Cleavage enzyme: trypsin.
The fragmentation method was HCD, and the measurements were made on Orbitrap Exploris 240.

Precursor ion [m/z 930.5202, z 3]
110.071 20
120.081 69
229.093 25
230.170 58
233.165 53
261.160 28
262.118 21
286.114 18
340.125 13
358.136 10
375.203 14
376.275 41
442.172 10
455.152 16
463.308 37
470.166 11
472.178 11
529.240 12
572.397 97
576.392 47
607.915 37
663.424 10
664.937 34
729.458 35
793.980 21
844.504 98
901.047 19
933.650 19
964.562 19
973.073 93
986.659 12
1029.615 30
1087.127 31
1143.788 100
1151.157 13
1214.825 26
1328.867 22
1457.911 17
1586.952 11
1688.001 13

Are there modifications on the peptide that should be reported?
Yes (a TMT 6/10/11-plex tag on K19 and a TMT 6/10/11-plex tag on K22).

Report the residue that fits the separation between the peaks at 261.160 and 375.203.
The difference is 114.043, which corresponds to asparagine (N), residue mass 114.043.

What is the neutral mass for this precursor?
First m/z − 1.00728, then × 3: 2788.539 Da.

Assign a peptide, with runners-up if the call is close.
IFNNGADLSGITEENAPLK(+229.16)LSK(+229.16) 0.99

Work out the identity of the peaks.
120.081 [imm(F)]; 229.093 [internal-NN]; 230.170 [whole tag]; 233.165 [a2+]; 261.160 [b2+]; 262.118 [internal-FN]; 286.114 [internal-NNG]; 358.136 [internal-NGAD]; 375.203 [b3+]; 376.275 [y1+]; 463.308 [y2+]; 529.240 [b5-NH3+]; 572.397 [y6++]; 576.392 [y3+]; 607.915 [y7++]; 664.937 [y8++]; 729.458 [y9++]; 793.980 [y10++]; 844.504 [y11++]; 901.047 [y12++]; 933.650 [y4+]; 964.562 [y14-NH3++]; 973.073 [y14++]; 1029.615 [y15++]; 1087.127 [y16++]; 1143.788 [y6+]; 1151.157 [y18++]; 1214.825 [y7+]; 1328.867 [y8+]; 1457.911 [y9+]; 1586.952 [y10+]; 1688.001 [y11+]

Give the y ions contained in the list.
y1, y2, y3, y4, y6, y7, y8, y9, y10, y11, y12, y14, y15, y16 and y18.

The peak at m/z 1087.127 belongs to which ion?
m/z 1087.127: y16++, the last 16 residues (DLSGITEENAPLKLSK), charge 2+.

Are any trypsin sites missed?
1 skipped, after K19.